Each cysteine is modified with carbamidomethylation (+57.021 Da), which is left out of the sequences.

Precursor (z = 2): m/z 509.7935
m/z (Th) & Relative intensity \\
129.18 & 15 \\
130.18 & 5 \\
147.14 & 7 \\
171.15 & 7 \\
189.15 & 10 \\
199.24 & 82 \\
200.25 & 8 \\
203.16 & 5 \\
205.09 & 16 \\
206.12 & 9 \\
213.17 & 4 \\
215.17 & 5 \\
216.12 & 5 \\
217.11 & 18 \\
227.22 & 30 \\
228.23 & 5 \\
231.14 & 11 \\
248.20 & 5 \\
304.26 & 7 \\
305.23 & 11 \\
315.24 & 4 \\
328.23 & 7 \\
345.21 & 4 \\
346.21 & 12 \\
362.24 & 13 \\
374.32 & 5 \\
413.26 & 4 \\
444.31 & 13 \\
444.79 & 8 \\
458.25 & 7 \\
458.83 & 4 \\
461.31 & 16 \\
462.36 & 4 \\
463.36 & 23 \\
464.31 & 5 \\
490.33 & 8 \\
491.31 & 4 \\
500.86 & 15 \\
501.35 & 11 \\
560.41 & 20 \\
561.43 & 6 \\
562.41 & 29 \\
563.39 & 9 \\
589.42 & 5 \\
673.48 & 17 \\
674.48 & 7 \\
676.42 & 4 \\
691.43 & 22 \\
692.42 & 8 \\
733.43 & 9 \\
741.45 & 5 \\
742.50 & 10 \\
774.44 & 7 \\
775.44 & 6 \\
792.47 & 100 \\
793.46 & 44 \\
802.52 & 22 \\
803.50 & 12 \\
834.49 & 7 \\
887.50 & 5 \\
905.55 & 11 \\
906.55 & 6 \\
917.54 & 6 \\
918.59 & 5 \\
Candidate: LLTEVTNTK - confident
PTMs: none
Monoisotopic mass: 1017.5706 Da
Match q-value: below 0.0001
Taxon: Nitrosopumilus maritimus
Measured neutral mass: 1017.572 Da
Residues the ladder does not order: none
Peak labels:
  792.47 y7+
  199.24 a2+
  793.46 y7+ isotope
  227.22 b2+
  562.41 y5+
  463.36 y4+
  691.43 y6+
  673.48 y6-H2O+
  129.18 y1-H2O+
  500.86 prec-H2O++
  444.31 y8-H2O++
  362.24 y3+
  346.21 y6++
  905.55 y8+
  231.14 y2-NH3+
  563.39 y5+ isotope
  692.42 y6+ isotope
  774.44 y7-H2O+
  328.23 b3+
  147.14 y1+
  906.55 y8+ isotope
  248.20 y2+
  887.50 y8-H2O+
  464.31 y4+ isotope
  345.21 y3-NH3+

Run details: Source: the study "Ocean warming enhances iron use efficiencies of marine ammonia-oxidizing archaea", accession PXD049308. Sample from Nitrosopumilus maritimus SCM1. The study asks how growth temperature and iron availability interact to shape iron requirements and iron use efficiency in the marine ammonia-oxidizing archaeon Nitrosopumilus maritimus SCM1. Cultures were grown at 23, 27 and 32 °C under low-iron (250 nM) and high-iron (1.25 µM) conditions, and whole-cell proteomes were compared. Sample conditions: strain: SCM1; material: whole cells; medium: trace metal clean medium with 1 mM ammonia. Proteins were cut into peptides with trypsin. Instrument | Orbitrap Fusion. Fragment tolerance: 0.5 m/z.